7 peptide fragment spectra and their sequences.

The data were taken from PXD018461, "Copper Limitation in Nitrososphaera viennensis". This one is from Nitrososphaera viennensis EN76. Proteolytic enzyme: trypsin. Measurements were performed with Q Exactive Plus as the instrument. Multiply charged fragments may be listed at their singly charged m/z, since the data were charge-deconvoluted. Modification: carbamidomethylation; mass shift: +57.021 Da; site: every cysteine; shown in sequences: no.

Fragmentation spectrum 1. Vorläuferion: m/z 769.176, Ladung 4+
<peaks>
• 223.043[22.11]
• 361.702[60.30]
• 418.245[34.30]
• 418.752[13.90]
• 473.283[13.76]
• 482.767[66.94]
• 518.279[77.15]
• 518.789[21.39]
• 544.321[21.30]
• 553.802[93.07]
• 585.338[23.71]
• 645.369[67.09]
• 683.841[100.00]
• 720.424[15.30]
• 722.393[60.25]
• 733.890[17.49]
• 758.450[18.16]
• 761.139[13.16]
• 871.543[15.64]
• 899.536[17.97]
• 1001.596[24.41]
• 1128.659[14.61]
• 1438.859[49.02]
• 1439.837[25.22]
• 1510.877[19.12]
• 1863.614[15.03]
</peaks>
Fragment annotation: b6 2+ at 361.70 | b7 2+ at 418.25 | y5 at 473.28 | b8 2+ at 482.77 | b9 2+ at 518.28 | y6 at 544.32 | b10 2+ at 553.80 | b5 at 585.34 | y7 at 645.37 | b12 2+ at 683.84 | b6 at 722.39 | y8 at 758.45 | y9 at 871.54 | y11 at 1128.66 | y14 at 1438.86
Candidate sequences:
1) RILSDHIEAAMEVVAPNVKELLTAAVGAR (almost certain, 99%)

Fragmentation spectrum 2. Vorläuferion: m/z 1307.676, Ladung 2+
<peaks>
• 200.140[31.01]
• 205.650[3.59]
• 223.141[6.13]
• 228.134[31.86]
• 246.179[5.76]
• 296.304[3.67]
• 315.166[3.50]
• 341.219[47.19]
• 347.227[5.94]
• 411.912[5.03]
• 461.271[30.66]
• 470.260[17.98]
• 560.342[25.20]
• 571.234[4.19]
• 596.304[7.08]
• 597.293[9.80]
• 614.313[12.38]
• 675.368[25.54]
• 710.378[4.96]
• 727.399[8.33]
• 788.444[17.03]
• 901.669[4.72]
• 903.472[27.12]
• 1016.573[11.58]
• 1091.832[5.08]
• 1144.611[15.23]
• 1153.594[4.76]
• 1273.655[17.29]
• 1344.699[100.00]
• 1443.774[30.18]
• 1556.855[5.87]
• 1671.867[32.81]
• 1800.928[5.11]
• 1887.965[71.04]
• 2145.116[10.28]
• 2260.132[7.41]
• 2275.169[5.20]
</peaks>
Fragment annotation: a2 at 200.14 | b2 at 228.13 | y2 at 246.18 | int. VNT at 315.17 | b3 at 341.22 | y3 at 347.23 | y4 at 461.27 | b4 at 470.26 | y5 at 560.34 | b6-H2O at 596.30 | b6-NH3 at 597.29 | b6 at 614.31 | y6 at 675.37 | b7-NH3 at 710.38 | b7 at 727.40 | y7 at 788.44 | y8 at 903.47 | y9 at 1016.57 | y10 at 1144.61 | b11-H2O at 1153.59 | y11 at 1273.66 | y12 at 1344.70 | y13 at 1443.77 | y14 at 1556.86 | y15 at 1671.87 | y16 at 1800.93 | y17 at 1887.97 | y20 at 2145.12
Candidate sequences:
1) NLLESGISEDLVAEQLDLDVNTVK (almost certain, 99%)

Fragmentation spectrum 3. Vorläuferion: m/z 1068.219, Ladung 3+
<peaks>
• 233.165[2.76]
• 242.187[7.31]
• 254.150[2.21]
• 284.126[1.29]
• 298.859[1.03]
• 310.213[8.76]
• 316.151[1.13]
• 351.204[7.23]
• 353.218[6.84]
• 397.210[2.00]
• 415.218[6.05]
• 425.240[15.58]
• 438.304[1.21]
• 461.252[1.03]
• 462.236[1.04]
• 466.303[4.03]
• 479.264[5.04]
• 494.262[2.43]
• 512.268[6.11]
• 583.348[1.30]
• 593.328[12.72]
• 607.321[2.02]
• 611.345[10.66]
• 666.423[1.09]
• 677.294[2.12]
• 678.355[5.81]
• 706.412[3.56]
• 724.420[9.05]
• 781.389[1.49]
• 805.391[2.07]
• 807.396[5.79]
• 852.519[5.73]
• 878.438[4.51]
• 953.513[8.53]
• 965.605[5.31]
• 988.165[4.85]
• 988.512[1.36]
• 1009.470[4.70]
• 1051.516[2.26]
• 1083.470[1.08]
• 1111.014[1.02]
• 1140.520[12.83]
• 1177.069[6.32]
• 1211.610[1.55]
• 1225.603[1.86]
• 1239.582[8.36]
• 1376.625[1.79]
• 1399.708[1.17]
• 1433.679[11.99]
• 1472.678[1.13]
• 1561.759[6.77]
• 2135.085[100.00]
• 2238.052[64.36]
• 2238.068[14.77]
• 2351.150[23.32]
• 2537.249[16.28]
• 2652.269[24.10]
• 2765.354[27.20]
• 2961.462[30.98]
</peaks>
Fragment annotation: b2 at 242.19 | int. PVI at 310.21 | int. IDS at 316.15 | y3 at 351.20 | int. VIDS at 415.22 | int. PVID at 425.24 | b4 at 438.30 | y4-H2O at 461.25 | y4-NH3 at 462.24 | y4 at 479.26 | y5 at 607.32 | int. PVIDSV at 611.35 | b6 at 666.42 | int. PFSDMV at 677.29 | y6 at 678.36 | y14 2+ at 781.39 | y7 at 807.40 | b8 at 852.52 | y8 at 878.44 | b9 at 965.61 | y9 at 1009.47 | y20-NH3 2+ at 1111.01 | y10 at 1140.52 | y22 2+ at 1225.60 | y11 at 1239.58 | y12 at 1376.63 | y13 at 1433.68 | y14 at 1561.76 | y20 at 2238.05 | y21 at 2351.15 | y23 at 2537.25 | y24 at 2652.27 | y25 at 2765.35 | y27 at 2961.46
Candidate sequences:
1) IKPVIDSVLPFSDMVKGHVMMAEAQQFGK (almost certain, 99%)

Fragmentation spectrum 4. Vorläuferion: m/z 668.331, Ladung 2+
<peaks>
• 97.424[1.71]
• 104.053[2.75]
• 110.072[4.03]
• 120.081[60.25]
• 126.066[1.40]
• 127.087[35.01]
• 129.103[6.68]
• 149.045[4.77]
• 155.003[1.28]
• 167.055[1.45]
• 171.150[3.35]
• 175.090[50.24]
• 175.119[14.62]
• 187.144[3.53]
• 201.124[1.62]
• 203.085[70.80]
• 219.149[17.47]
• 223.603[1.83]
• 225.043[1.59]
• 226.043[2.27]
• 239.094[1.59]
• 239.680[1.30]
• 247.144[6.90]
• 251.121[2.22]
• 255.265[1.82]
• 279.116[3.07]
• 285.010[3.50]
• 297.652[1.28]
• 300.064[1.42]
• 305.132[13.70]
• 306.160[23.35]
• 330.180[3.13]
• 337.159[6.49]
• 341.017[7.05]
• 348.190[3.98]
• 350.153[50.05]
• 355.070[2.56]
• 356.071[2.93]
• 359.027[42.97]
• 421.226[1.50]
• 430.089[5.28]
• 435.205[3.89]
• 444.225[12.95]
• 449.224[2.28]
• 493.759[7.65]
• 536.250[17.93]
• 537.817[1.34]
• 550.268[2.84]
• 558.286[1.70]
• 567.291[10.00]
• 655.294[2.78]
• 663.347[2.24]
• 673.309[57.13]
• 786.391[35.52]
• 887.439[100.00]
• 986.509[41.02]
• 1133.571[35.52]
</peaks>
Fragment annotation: M immonium at 104.05 | H immonium at 110.07 | F immonium at 120.08 | a2 at 175.09 | y1 at 175.12 | int. VT at 201.12 | b2 at 203.09 | int. FV-CO at 219.15 | int. FV at 247.14 | int. MF-CO at 251.12 | int. MF at 279.12 | y2 at 306.16 | int. FVT-H2O at 330.18 | y5 2+ at 337.16 | int. FVT at 348.19 | b3 at 350.15 | a4 at 421.23 | y3 at 435.21 | y7 2+ at 444.23 | b4 at 449.22 | y8 2+ at 493.76 | y4 at 536.25 | b5 at 550.27 | y9-H2O 2+ at 558.29 | y9 2+ at 567.29 | y5-H2O at 655.29 | b6 at 663.35 | y5 at 673.31 | y6 at 786.39 | y7 at 887.44 | y8 at 986.51 | y9 at 1133.57
Candidate sequences:
1) AMFVTLHTEMR (almost certain, 99%)

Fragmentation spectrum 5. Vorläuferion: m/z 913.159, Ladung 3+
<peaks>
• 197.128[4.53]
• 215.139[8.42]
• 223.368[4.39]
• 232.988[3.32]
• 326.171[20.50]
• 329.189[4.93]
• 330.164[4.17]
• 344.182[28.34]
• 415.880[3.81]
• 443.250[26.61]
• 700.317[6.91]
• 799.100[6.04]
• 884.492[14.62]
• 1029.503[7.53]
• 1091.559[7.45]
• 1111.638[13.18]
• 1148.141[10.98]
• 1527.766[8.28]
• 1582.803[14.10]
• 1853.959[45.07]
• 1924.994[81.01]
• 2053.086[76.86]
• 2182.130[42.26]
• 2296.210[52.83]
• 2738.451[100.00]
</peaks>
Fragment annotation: b2-H2O at 197.13 | b2 at 215.14 | b3-H2O at 326.17 | int. TEV at 330.16 | b3 at 344.18 | b4 at 443.25 | y23 2+ at 1091.56 | y10 at 1111.64 | y17 at 1582.80 | y20 at 1853.96 | y21 at 1924.99 | y22 at 2053.09 | y23 at 2182.13
Candidate sequences:
1) LTEVLEKASALGGAGGGDRNLASQIPGR (highly likely, 90%)

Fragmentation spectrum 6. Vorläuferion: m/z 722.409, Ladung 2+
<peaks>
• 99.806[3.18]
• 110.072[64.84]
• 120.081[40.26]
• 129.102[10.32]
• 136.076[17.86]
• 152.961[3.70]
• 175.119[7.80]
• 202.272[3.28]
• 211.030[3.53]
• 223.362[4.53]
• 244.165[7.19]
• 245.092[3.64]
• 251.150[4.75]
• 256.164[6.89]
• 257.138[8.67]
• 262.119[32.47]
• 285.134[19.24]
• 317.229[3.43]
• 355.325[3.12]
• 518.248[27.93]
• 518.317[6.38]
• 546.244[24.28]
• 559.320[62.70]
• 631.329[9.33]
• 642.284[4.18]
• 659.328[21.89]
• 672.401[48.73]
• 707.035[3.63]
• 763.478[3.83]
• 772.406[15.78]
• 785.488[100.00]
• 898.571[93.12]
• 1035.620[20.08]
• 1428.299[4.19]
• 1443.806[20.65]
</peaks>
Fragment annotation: H immonium at 110.07 | F immonium at 120.08 | y1 at 175.12 | b2-NH3 at 245.09 | int. HL at 251.15 | int. FH-CO at 257.14 | b2 at 262.12 | int. FH at 285.13 | a4 at 518.25 | y9 2+ at 518.32 | b4 at 546.24 | y5 at 559.32 | a5 at 631.33 | b5 at 659.33 | y6 at 672.40 | b6 at 772.41 | y7 at 785.49 | y8 at 898.57 | y9 at 1035.62 | prec at 1443.81
Candidate sequences:
1) FNFHLLLPLSSR (almost certain, 99%)

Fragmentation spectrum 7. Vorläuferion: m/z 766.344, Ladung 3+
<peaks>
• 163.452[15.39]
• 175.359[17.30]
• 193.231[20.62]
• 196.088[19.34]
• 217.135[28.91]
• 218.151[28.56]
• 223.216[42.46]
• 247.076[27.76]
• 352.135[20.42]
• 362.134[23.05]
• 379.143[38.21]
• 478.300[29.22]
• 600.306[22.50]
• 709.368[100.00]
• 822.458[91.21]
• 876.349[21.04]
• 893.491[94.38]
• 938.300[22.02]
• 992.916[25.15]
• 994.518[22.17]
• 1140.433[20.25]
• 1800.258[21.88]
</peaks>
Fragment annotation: y2 at 218.15 | int. MD at 247.08 | int. CAF at 379.14 | y4 at 478.30 | y6 at 709.37 | y7 at 822.46 | b9-H2O at 876.35 | y8 at 893.49 | b11 at 1140.43
Candidate sequences:
1) AANNSGYSEMDYTAICAFLAK (highly likely, 90%)